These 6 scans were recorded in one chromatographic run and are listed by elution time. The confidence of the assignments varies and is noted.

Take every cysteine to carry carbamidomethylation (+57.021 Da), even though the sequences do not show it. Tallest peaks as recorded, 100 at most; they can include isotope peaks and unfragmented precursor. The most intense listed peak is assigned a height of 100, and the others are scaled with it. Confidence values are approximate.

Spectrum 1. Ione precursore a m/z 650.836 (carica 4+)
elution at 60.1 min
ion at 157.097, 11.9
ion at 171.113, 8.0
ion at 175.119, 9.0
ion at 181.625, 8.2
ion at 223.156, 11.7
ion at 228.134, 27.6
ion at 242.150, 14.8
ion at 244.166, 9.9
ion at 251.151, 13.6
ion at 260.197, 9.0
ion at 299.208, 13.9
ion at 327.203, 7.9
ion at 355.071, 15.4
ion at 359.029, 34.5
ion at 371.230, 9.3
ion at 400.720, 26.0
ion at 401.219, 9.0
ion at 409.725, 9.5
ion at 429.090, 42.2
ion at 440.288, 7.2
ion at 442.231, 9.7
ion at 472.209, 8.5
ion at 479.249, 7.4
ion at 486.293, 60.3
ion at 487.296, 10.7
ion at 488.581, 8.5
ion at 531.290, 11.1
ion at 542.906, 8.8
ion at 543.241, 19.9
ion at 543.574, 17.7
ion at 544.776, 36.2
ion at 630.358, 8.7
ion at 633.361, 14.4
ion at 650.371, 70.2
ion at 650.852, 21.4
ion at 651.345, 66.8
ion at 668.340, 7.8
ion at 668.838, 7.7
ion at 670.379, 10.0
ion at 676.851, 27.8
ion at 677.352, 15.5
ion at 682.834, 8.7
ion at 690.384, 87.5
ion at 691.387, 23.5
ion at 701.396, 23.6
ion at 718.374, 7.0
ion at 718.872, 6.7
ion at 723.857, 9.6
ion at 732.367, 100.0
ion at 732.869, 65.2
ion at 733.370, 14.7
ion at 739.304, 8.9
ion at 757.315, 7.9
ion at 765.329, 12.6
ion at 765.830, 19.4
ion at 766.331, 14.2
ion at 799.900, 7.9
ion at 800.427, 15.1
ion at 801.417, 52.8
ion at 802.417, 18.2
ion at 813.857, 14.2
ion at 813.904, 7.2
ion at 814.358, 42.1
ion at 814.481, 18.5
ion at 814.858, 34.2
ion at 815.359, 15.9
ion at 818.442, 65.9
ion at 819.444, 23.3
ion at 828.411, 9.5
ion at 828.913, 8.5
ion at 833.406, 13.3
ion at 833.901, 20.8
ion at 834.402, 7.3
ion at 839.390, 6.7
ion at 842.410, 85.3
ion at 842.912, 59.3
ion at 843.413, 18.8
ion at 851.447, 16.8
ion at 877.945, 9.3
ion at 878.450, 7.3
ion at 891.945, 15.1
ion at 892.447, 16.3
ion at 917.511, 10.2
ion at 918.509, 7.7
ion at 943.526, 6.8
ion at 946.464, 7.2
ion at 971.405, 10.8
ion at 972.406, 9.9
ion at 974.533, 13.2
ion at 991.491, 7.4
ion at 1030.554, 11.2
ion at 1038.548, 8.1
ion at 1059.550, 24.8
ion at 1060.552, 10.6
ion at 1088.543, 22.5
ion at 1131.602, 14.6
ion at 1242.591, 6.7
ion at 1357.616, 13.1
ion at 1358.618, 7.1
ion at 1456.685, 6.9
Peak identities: b15++ = 732.367; y6 = 690.384; b17++ = 842.410; y7 = 818.442; b15++ iso1 = 732.869; y4 = 486.293; b17++ iso1 = 842.912; y7-NH3 = 801.417; b3 = 228.134; y7-H2O++ = 400.720; y6 iso1 = 691.387; y7 iso1 = 819.444; b17-NH3++ = 833.901; b17++ iso2 = 843.413; y7-NH3 iso1 = 802.417; b18++ iso1 = 892.447; y7-H2O = 800.427; b18++ = 891.945; b15++ iso2 = 733.370; y5 = 633.361; a4 = 299.208; b17-H2O++ = 833.406; y9 = 974.533; b2 = 157.097; y4 iso1 = 487.296; y8 = 917.511; b5 = 442.231; b15-NH3++ = 723.857; y7++ = 409.725; y3-H2O = 371.230; y7-H2O++ iso1 = 401.219; y2 = 260.197; b15+++ = 488.581; internal AV = 171.113; b4 = 327.203; b14++ = 668.340; b14++ iso1 = 668.838; y8 iso1 = 918.509; b17-NH3++ iso1 = 834.402; b16++ = 813.904
Assignment: VGAVDADKHQSLGGQYGVQGFPT(fo)IK
How sure: very likely
Not ruled out: none

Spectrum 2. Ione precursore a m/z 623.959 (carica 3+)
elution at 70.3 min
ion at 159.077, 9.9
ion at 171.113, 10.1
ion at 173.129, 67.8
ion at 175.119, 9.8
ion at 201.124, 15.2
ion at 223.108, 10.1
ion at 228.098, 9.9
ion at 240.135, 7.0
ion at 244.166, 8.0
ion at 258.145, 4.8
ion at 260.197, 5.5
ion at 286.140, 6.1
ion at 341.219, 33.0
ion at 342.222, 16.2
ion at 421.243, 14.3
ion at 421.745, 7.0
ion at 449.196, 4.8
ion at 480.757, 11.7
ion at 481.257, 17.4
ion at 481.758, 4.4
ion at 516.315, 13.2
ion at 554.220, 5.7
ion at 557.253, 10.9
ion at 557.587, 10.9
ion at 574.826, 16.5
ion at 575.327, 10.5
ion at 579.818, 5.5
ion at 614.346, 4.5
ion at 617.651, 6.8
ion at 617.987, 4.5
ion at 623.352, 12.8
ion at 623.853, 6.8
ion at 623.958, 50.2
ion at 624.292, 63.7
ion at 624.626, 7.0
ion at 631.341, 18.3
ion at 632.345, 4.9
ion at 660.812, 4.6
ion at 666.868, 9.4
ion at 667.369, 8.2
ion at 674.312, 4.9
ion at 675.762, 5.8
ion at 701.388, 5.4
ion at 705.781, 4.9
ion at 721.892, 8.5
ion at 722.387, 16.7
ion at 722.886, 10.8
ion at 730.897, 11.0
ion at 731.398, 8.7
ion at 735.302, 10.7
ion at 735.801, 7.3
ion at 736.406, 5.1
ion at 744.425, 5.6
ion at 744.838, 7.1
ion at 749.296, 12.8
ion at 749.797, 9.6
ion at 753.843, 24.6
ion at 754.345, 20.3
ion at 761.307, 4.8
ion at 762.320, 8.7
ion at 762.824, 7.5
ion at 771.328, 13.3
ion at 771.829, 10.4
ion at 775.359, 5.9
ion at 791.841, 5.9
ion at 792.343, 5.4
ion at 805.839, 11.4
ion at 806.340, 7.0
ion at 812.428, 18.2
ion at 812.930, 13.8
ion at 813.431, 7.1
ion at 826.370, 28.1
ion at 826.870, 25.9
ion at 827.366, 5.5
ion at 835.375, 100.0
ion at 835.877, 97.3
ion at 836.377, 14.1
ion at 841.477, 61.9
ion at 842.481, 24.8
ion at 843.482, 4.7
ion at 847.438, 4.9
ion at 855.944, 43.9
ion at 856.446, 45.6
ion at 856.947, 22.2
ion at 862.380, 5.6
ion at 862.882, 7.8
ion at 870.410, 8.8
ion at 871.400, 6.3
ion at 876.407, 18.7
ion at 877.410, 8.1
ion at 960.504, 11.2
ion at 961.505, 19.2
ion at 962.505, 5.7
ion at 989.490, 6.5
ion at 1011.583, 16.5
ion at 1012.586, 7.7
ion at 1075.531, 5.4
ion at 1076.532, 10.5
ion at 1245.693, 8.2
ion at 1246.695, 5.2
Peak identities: y13++ = 835.375; y13++ iso1 = 835.877; a2 = 173.129; precursor+++ iso1 = 624.292; precursor+++ = 623.958; y13-H2O++ = 826.370; y13-H2O++ iso1 = 826.870; y12++ = 753.843; y12++ iso1 = 754.345; b2 = 201.124; y13++ iso2 = 836.377; b12++ = 749.296; b13++ = 805.839; y13+++ iso1 = 557.587; y13+++ = 557.253; b12++ iso1 = 749.797; b14++ iso1 = 862.882; y12-H2O++ = 744.838; b13++ iso1 = 806.340; precursor+++ iso2 = 624.626; b11++ = 675.762; b9++ = 554.220; b14++ = 862.380; y13-H2O++ iso2 = 827.366; y2 = 260.197; y10++ = 660.812
Assignment: SIYGEKFEDENFILK and a calcium ion in place of two protons (+37.947 Da), position not fixed by the fragments
How sure: very likely
Not ruled out: none

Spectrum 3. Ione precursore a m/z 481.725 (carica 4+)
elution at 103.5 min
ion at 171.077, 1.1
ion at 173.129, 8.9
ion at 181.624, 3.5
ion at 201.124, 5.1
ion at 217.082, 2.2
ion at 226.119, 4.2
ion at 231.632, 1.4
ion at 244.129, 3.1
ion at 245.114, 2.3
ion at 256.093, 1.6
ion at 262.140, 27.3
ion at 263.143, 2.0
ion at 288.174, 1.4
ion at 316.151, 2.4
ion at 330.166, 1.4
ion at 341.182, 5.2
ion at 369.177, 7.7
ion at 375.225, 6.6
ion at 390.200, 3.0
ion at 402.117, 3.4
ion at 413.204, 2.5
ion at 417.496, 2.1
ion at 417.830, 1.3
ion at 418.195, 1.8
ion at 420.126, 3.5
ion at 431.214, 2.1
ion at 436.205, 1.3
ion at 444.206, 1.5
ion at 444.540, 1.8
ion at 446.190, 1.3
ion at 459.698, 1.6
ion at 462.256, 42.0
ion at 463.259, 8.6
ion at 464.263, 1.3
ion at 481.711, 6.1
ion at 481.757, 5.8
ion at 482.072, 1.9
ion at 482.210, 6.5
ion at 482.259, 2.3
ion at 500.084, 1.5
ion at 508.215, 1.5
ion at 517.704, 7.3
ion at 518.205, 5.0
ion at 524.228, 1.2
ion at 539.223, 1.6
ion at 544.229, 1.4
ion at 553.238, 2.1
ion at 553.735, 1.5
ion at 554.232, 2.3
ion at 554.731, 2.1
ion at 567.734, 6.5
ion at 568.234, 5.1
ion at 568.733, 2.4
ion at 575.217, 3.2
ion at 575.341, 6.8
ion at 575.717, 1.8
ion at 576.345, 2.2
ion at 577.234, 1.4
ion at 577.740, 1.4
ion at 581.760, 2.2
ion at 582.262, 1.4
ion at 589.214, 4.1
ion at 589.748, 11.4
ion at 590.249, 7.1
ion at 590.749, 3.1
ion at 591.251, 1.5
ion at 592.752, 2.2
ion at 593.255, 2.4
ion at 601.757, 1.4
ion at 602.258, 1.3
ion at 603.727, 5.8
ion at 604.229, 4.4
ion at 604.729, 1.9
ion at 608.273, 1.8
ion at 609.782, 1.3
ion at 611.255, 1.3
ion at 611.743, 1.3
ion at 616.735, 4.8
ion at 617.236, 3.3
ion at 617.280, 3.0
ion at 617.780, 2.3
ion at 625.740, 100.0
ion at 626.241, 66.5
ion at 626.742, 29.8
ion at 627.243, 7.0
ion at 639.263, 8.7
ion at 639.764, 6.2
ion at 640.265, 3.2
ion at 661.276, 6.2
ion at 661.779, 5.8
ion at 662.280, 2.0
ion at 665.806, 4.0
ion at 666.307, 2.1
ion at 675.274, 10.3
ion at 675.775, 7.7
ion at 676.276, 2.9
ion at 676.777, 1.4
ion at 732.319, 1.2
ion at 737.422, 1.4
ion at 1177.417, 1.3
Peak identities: y4 = 462.256; y2 = 262.140; y4 iso1 = 463.259; y5 = 575.341; y3 = 375.225; internal PAG = 226.119; y12++ = 665.806; y2-H2O = 244.129; y11++ = 617.280; b4-H2O = 413.204; internal SID = 316.151; y11++ iso1 = 617.780; y2-NH3 = 245.114; y10++ = 581.760; y5 iso1 = 576.345; b2 = 217.082; b4 = 431.214; y12++ iso1 = 666.307; y2 iso1 = 263.143; y11-H2O++ = 608.273; b3 = 330.166; y10++ iso1 = 582.262; y4++ = 231.632; y5++ = 288.174; y4 iso2 = 464.263
Assignment: TDITYPAGFMDVISIDK with a calcium ion in place of two protons (+37.947 Da); the site is not settled
How sure: very likely
Not ruled out: none

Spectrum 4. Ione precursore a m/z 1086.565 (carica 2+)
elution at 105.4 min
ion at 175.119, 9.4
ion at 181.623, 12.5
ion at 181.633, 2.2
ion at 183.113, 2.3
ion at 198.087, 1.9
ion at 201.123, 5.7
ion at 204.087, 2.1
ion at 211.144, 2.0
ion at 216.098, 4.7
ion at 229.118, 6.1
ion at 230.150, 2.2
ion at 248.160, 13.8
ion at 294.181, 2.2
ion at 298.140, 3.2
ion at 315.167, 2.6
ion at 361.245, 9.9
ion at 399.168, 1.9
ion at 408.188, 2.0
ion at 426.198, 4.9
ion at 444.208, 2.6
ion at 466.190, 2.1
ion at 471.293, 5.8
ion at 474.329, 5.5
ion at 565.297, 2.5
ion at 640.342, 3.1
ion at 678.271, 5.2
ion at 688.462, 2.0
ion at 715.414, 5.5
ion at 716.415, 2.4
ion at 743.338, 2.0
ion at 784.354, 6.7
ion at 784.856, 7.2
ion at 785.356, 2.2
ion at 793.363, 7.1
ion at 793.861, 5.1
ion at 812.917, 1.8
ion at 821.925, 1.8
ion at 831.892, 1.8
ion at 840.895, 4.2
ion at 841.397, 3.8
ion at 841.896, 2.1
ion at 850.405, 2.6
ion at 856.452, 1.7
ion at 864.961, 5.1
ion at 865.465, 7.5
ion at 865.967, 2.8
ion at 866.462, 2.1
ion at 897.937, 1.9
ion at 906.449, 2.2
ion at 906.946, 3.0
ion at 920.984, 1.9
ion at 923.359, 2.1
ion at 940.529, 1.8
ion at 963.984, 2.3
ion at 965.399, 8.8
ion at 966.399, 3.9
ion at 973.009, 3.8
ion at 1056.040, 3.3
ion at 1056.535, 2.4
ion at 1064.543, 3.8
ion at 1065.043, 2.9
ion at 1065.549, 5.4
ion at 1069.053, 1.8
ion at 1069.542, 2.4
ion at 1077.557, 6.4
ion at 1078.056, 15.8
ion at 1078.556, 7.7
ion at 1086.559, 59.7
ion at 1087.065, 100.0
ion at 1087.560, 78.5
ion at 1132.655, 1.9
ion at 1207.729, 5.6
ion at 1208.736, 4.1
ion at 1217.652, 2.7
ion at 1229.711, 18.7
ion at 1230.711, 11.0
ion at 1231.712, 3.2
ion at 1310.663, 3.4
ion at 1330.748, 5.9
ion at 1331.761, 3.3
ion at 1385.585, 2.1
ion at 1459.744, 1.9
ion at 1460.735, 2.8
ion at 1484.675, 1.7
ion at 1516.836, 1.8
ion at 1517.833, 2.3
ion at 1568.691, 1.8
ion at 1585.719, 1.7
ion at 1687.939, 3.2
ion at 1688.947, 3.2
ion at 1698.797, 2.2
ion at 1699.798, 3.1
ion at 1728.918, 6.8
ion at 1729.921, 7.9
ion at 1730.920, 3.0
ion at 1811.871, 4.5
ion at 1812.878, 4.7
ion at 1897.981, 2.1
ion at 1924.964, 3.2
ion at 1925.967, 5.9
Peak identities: precursor++ iso1 = 1087.065; precursor++ iso2 = 1087.560; precursor++ = 1086.559; y11 = 1229.711; precursor-NH3++ = 1078.056; y2 = 248.160; y11 iso1 = 1230.711; y3 = 361.245; y15 iso1 = 1729.921; precursor-NH3++ iso1 = 1078.556; y15++ iso1 = 865.465; y15 = 1728.918; precursor-H2O++ = 1077.557; b2 = 229.118; y12 = 1330.748; b17 iso1 = 1925.967; a2 = 201.123; y4 = 474.329; y15++ = 864.961; b4-H2O = 426.198; b16 iso1 = 1812.878; internal SQ = 216.098; b16 = 1811.871; y12 iso1 = 1331.761; b3-H2O = 298.140; y11 iso2 = 1231.712; b17 = 1924.964; b15 iso1 = 1699.798; y15 iso2 = 1730.920; y15++ iso2 = 865.967; internal VSQ = 315.167; b4 = 444.208; y13 iso1 = 1517.833; y2-H2O = 230.150; b15 = 1698.797; y15++ iso3 = 866.462; b12 = 1385.585; y6 = 688.462; internal PDW = 399.168; y10 = 1132.655; internal SQ-H2O = 198.087; b14-NH3 = 1568.691; y13 = 1516.836; b13 = 1484.675; y15-NH3++ = 856.452; b14 = 1585.719
Assignment: EVSQPDWTPPPEVTLLLTK + a sodium ion in place of a proton (+21.982 Da) (site open)
How sure: very likely
Not ruled out: none

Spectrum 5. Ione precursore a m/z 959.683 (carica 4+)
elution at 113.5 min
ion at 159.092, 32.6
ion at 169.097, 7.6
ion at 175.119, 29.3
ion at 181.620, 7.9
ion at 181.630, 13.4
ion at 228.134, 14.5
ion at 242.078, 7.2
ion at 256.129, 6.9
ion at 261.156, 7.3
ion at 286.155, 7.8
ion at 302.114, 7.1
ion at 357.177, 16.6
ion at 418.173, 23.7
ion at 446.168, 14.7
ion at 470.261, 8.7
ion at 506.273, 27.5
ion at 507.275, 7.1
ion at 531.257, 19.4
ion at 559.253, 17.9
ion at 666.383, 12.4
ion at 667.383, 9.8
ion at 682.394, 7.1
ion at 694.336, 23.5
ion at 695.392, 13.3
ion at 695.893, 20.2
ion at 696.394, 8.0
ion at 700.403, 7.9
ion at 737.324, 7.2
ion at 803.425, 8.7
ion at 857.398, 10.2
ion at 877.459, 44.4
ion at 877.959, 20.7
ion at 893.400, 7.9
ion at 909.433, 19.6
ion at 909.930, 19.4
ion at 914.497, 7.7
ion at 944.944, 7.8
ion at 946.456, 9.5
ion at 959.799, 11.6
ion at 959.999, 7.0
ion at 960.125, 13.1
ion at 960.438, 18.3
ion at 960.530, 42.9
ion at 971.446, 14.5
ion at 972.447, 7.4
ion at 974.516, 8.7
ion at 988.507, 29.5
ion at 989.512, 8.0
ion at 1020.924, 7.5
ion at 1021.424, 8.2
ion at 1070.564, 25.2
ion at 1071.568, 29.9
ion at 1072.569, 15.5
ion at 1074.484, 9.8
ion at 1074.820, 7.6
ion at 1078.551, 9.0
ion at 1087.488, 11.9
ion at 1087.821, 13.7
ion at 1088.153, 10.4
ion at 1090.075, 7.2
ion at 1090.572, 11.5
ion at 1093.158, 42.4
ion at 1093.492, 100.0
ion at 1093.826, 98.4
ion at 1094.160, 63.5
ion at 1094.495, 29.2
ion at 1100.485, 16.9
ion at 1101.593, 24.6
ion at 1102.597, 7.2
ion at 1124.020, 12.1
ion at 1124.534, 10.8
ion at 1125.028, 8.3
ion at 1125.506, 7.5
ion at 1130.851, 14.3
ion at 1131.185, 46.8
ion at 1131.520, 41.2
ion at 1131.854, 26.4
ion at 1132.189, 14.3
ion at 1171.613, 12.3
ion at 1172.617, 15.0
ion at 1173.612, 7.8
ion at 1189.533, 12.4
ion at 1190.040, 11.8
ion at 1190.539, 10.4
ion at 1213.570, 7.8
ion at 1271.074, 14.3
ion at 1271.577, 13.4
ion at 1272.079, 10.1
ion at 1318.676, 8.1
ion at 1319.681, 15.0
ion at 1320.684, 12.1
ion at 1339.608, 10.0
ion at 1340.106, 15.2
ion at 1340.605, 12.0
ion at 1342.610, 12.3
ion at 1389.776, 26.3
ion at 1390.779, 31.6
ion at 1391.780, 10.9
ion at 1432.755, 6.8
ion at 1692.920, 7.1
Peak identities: y29+++ iso1 = 1093.492; y29+++ iso2 = 1093.826; y29+++ iso3 = 1094.160; y30+++ iso1 = 1131.185; y29+++ = 1093.158; y30+++ iso2 = 1131.520; W immonium = 159.092; y1 = 175.119; y4 = 506.273; y30+++ iso3 = 1131.854; a4 = 418.173; y6 = 694.336; a5 = 531.257; b5 = 559.253; y9 = 1100.485; internal LEN = 357.177; y23++ iso1 = 1340.106; b4 = 446.168; y8 = 971.446; y30+++ = 1130.851; y22++ = 1271.074; y22++ iso1 = 1271.577; y21++ = 1189.533; y11 = 1342.610; y20++ = 1124.020; y23++ iso2 = 1340.605; y21++ iso1 = 1190.040; y21++ iso2 = 1190.539; y7 = 857.398; y22++ iso2 = 1272.079; y23++ = 1339.608; b18++ iso1 = 1021.424; y23+++ = 893.400; y10 = 1213.570; b18++ = 1020.924; y8 iso1 = 972.447; b3-H2O = 242.078; y4 iso1 = 507.275; internal PAS = 256.129
Assignment: GSDWLGDQDAIHYMTEQAPASVVELENYGMPFSR with a sodium ion in place of a proton (+21.982 Da); the site is not settled
How sure: very likely
Not ruled out: none

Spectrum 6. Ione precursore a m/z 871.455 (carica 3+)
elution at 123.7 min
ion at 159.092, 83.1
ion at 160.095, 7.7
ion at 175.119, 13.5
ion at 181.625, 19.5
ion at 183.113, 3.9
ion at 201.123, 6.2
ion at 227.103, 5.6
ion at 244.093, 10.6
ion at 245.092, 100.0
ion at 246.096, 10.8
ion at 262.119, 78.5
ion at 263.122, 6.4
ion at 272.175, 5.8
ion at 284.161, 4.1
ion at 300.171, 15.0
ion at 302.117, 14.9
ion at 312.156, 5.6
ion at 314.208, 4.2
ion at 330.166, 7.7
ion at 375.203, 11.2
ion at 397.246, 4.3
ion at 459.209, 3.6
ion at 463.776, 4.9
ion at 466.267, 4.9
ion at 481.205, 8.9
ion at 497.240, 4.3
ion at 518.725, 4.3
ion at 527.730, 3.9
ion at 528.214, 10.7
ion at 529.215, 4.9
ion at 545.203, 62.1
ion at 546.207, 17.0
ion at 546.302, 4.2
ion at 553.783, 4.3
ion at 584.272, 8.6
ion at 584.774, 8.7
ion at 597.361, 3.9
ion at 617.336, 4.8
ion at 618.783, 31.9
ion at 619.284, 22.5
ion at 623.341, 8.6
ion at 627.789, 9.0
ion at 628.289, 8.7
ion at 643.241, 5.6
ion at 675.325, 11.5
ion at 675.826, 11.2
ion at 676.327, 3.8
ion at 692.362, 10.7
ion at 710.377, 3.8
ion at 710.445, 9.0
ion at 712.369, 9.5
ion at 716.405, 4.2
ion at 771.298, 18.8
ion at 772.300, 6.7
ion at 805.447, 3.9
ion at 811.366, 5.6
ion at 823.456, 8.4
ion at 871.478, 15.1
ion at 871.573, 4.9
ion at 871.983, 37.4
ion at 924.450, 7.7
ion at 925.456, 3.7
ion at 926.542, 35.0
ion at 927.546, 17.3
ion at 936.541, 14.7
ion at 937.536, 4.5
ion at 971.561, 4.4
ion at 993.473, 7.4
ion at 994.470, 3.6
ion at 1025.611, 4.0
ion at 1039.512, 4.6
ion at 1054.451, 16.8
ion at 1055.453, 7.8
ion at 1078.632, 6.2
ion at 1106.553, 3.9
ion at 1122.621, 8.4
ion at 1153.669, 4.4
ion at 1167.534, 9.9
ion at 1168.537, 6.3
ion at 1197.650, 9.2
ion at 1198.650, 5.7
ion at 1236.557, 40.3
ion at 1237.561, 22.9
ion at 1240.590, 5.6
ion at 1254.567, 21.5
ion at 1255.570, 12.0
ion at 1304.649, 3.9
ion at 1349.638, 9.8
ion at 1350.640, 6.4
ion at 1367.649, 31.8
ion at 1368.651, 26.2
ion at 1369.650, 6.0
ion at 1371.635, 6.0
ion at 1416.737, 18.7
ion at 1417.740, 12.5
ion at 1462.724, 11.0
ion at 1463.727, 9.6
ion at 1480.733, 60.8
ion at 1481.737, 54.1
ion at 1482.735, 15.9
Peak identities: y9 = 926.542; y9 iso1 = 927.546; y1 = 175.119; b3 = 330.166; b3-H2O = 312.156; y9++ = 463.776; y6 = 617.336; y11 = 1153.669; y5 = 546.302; y7 = 716.405; y10 = 1025.611; b4 = 459.209
Assignment: (fo)-TSIEDQDELSSLLQVPLVAGTVNR
How sure: long shot
Not ruled out: TS(fo)IEDQDELSSLLQVPLVAGTVNR (long shot)

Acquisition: Biological source: Cricetulus griseus. Conditions of this sample: strain: CHO-K1GS (non-antibody producing); material: cell pellet; medium: CD FortiCHO with 4 mM L-glutamine; treatment: cycloheximide before harvest; dose: 100 µg/ml for 5 min; time: 96 h (exponential phase). The digesting enzyme was trypsin. The mass spectrometer used was Orbitrap Eclipse, with HCD as the fragmentation method.